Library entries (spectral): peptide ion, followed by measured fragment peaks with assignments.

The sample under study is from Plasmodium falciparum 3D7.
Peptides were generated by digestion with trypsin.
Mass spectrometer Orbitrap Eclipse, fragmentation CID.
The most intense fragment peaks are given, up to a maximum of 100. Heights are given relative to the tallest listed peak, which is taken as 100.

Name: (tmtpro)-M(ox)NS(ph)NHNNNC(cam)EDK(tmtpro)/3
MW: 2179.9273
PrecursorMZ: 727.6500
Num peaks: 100
388.289 4
411.713 2
421.202 2
429.714 3
443.712 5 b5-H3PO4++
451.321 24 y1+
452.250 2 b1+
468.735 3
492.222 2
492.701 2 b5++
500.733 9 b6-H3PO4++
525.755 2
549.242 2
549.724 3 b6++
557.755 8 b7-H3PO4++
566.295 2 b2+
566.347 18 y2+
571.317 2
582.777 2
590.765 3 y7-NH3++
599.278 3 y7++
606.263 3
606.747 5 b7++
614.777 9 b8-H3PO4++
635.315 7 b3-H3PO4+
649.290 2
658.981 3
659.304 4
661.979 6
662.309 14
663.765 5 b8++
664.651 2
667.654 12
667.808 7 y8++
667.983 72
672.284 2
673.322 3
673.658 100
677.380 6 y3-H2O+
677.638 5
678.881 6
679.313 2
679.656 4
680.794 2
682.982 3
683.313 28
683.643 56
685.360 2
700.314 5
700.643 21
701.328 7
705.983 2
706.318 54 precursor-CH4SO+++
707.804 3
710.297 3
715.972 9
716.305 17
716.817 2
749.359 5 b4-H3PO4+
750.803 5
759.316 6 b10-H3PO4++
776.312 2
784.827 3
799.799 3
807.836 2
808.310 10 b10++
816.360 2 y11-H3PO4++
816.827 10 b11-H3PO4++
822.418 2
825.828 2
833.816 1
855.421 16 y4+
857.306 2 b11-NH3++
865.816 7 b11++
886.417 6 b5-H3PO4+
921.404 3
923.912 2
924.414 2
929.417 2
929.917 4
931.923 2
932.424 3
946.905 2
952.429 3 y5-NH3+
952.906 5
953.406 6
955.912 6
961.417 7
961.916 11
964.423 9
969.464 13 y5+
984.393 3 b5+
1002.395 2
1003.898 1
1010.405 2
1010.904 3
1066.480 3 y6-NH3+
1083.507 13 y6+
1180.525 3 y7-NH3+
1197.550 8 y7+
P(correct): 0.99

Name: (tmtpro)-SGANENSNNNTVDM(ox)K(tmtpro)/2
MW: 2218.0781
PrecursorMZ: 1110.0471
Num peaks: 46
392.247 1 b1+
451.321 3 y1+
534.358 7 y2-CH4SO+
598.356 6 y2+
634.349 2 b4+
649.385 3 y3-CH4SO+
713.383 3 y3+
748.454 1 y4-CH4SO+
763.392 3 b5+
877.435 2 b6+
913.499 1 y5+
964.465 2 b7+
1027.542 1 y6+
1028.546 1 y6+ isotope
1069.543 10
1070.037 31
1077.553 1
1078.048 6 precursor-CH4SO++
1078.549 100
1079.514 2
1092.537 2
1093.031 6
1192.556 1 b9+
1193.555 2 b9+ isotope
1256.629 1
1306.595 2 b10+
1307.599 2 b10+ isotope
1342.660 1 y9+
1343.665 2
1407.643 1 b11+
1408.646 2
1456.702 1 y10+
1457.705 2
1489.699 2 b12-NH3+
1506.711 3 b12+
1507.714 6
1604.716 2 b13-NH3+
1605.715 3 b13-NH3+ isotope
1621.737 5 b13+
1622.740 16
1700.794 1
1705.780 1
1769.775 2
1828.848 1
1994.955 2
1998.963 1
P(correct): 0.99

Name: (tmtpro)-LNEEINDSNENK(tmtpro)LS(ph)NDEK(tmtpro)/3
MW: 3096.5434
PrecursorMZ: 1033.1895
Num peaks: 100
388.288 5
418.299 16 b1+
451.320 24 y1+
532.343 7 b2+
562.352 12 y2-H2O+
580.363 65 y2+
661.384 14 b3+
695.391 13 y3+
712.426 12 y7-H3PO4++
760.935 6
761.424 5
769.447 21 y8-H3PO4++
769.947 29 y8-H3PO4++ isotope
790.428 33 b4+
809.434 20 y4+
818.436 7 y8++
825.462 7
833.969 7 y9-H3PO4++
834.469 9 y9-H3PO4++ isotope
878.456 29 y5-H3PO4+
891.492 9
899.460 7
903.512 26 b5+
925.507 7
925.997 18
934.505 65 y11-H3PO4++
935.007 100 y11-H3PO4++ isotope
974.507 7
975.488 8
976.433 11 y5+
983.015 6
983.499 31 y11++
983.997 44 y11++ isotope
984.728 5
985.526 7
988.856 13
989.186 39
991.539 14 y6-H3PO4+
1005.528 34
1006.867 31
1014.070 11
1014.267 9
1017.554 16 b6+
1041.031 6
1048.072 5
1049.038 6 y13-H3PO4++
1049.541 15
1053.062 5 b13-NH3++
1053.557 7 b13-NH3++ isotope
1061.569 16 b13++
1062.070 37 b13++ isotope
1096.078 14 b14-H3PO4++
1096.580 36 b14-H3PO4++ isotope
1098.532 5
1105.582 11 y14-H3PO4++
1115.562 5 b7-NH3+
1132.582 94 b7+
1153.093 5 b15-H3PO4++
1153.600 15
1155.070 9
1161.599 7
1170.604 13
1202.105 14
1202.602 31
1210.613 29 b16-H3PO4++
1211.115 73 b16-H3PO4++ isotope
1219.615 10 b8+
1235.127 9
1259.600 10 b16++
1260.104 35
1266.629 7
1275.129 10 b17-H3PO4++
1275.635 35
1283.143 6
1283.638 14
1291.648 7 y17-H3PO4++
1292.146 22
1324.623 13
1333.652 10 b9+
1334.660 13 b9+ isotope
1340.180 13
1341.131 7
1348.688 15
1376.200 8
1377.707 14
1384.707 10
1386.209 26
1403.206 6
1411.220 16
1411.716 42
1419.726 14
1420.227 87
1426.713 5
1434.712 5 a10+
1462.702 19 b10+
1463.705 22 b10+ isotope
1469.211 10
1472.722 20
1576.748 7 b11+
1577.745 9 b11+ isotope
P(correct): 0.99

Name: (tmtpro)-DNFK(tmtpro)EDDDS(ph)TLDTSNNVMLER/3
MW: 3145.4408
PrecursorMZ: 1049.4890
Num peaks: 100
420.242 35 b1+
451.320 7
548.286 15 y4+
557.332 10 b4++
621.854 19 b5++
647.355 6 y5+
678.865 9
679.367 79 b6++
681.353 7 b3+
728.375 7 b7-NH3++
736.379 6
736.880 94 b7++
761.397 10 y6+
785.387 7 b8-H2O++
793.892 7
794.394 100 b8++
828.904 32 b9-H3PO4++
829.406 37 b9-H3PO4++ isotope
870.422 7
870.925 10
875.439 10 y7+
879.429 16 b10-H3PO4++
927.465 8
935.971 10 b11-H3PO4++
936.473 15 b11-H3PO4++ isotope
962.471 19 y8+
984.478 16
984.974 26
993.483 70 b12-H3PO4++
993.985 100 b12-H3PO4++ isotope
996.486 12
998.099 6
999.478 9
1000.948 8
1001.057 13
1002.488 18
1005.158 27
1023.168 37
1025.451 8
1030.438 7
1033.441 7
1033.601 6
1033.758 13
1033.957 18 b12-NH3++
1034.211 18
1035.510 9
1063.521 98 y9+
1161.532 6 y10-NH3+
1178.549 33 y10+
1185.067 6
1197.588 6
1201.588 8
1202.068 13
1251.083 8
1251.599 19
1258.600 6
1291.627 12 y11+
1300.095 6 b17++
1300.595 16 b17++ isotope
1306.617 17
1312.618 6
1315.125 6 y20-H3PO4++
1315.624 51
1355.615 8
1364.119 8 y20++
1364.619 40
1373.141 7
1373.654 14
1392.678 20 y12+
1393.681 26 y12+ isotope
1401.656 6
1409.156 6
1410.654 12
1414.645 5
1426.655 10
1427.652 14
1429.177 8
1433.664 7
1435.175 6
1435.671 27
1443.687 9
1444.175 21
1444.678 68
1458.157 7
1459.656 8
1461.697 29 y13-H3PO4+
1462.703 35 y13-H3PO4+ isotope
1485.654 7
1487.172 17
1495.661 10
1558.712 6
1559.689 27 y13+
1576.728 28 y14-H3PO4+
1577.730 37 y14-H3PO4+ isotope
1674.721 21 y14+
1691.755 20 y15-H3PO4+
1692.757 30 y15-H3PO4+ isotope
1789.740 9 y15+
1790.742 13 y15+ isotope
1807.789 8
P(correct): 0.98